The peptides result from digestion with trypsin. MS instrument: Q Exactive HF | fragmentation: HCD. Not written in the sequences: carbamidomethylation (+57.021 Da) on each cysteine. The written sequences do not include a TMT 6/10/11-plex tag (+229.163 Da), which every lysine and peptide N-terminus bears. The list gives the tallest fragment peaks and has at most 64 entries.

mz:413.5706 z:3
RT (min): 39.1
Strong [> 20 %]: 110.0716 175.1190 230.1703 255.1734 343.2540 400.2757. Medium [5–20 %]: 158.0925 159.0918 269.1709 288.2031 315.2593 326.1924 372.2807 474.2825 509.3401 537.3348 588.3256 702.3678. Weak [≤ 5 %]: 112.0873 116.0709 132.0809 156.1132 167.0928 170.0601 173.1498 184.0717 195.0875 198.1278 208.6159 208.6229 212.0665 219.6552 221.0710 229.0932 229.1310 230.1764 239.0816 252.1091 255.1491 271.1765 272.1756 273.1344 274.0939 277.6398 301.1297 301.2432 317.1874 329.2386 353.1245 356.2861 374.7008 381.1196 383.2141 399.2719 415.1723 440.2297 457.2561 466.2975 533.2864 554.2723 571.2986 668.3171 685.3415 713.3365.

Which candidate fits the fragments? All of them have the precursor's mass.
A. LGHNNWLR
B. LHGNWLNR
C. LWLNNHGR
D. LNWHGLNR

Choose A, LGHNNWLR. Counting the matched b and y ions gives 11 for A, 7 for B, 2 for C and 2 for D.

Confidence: 0.99
Fragment annotation:
- imm H, 110.0716
- imm R-17, 112.0873
- y1-17, 158.0925
- imm W, 159.0918
- internal GH-28, 167.0928
- y1, 175.1190
- internal GH, 195.0875
- internal NN, 229.0932
- y3-17^2, 229.1310
- whole tag, 230.1703
- internal HN, 252.1091
- b3^2, 269.1709
- y2-17, 271.1765
- internal NW-28, 273.1344
- y2, 288.2031
- internal NW, 301.1297
- a1, 315.2593
- b4-18^2, 317.1874
- b4^2, 326.1924
- b1, 343.2540
- a2, 372.2807
- b5-17^2, 374.7008
- b5^2, 383.2141
- b2, 400.2757
- internal NNW, 415.1723
- y3-17, 457.2561
- y3, 474.2825
- a3, 509.3401
- b3, 537.3348
- y4-17, 571.2986
- y4, 588.3256
- y5-17, 685.3415
- y5, 702.3678